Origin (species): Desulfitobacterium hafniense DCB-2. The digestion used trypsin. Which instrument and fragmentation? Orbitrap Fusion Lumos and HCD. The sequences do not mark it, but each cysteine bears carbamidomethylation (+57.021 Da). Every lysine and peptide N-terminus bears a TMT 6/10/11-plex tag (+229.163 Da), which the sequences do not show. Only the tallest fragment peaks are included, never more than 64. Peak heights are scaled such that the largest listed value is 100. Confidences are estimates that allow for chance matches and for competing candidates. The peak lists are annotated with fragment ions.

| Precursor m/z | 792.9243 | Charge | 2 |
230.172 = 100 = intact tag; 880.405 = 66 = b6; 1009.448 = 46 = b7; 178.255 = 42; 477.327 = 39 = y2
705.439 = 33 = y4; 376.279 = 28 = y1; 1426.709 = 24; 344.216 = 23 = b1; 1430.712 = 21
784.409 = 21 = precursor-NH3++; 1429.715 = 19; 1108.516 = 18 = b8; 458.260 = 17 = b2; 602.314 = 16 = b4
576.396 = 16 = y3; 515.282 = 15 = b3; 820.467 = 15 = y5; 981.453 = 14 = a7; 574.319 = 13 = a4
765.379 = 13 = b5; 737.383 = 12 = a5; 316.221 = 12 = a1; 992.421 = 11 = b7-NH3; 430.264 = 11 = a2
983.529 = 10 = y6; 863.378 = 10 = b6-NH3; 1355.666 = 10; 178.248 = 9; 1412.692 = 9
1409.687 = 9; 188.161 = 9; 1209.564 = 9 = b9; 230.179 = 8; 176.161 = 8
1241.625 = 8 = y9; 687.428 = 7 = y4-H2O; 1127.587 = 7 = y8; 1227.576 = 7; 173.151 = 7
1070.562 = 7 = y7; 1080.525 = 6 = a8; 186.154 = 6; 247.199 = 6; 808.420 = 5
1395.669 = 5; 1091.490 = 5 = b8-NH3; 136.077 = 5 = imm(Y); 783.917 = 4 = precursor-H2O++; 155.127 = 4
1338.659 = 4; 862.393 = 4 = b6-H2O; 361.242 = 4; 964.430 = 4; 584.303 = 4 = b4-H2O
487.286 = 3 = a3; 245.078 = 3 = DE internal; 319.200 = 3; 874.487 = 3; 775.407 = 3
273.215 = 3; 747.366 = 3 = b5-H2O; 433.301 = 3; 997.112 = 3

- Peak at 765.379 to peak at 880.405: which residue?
  The two peaks differ by 115.026; this matches aspartate (D), residue mass 115.027.

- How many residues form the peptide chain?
  10 residues in total.

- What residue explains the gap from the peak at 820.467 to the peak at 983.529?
  Difference 163.062, in line with tyrosine (Y) (residue mass 163.063).

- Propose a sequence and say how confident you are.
    NNGSYDEVTK | 99%

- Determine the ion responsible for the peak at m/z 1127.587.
  At m/z 1127.587: y8, corresponding to the last 8 residues (GSYDEVTK), charge 1+.

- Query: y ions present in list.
  y1, y2, y3, y4, y5, y6, y7, y8 and y9.

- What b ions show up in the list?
  b1, b2, b3, b4, b5, b6, b7, b8 and b9.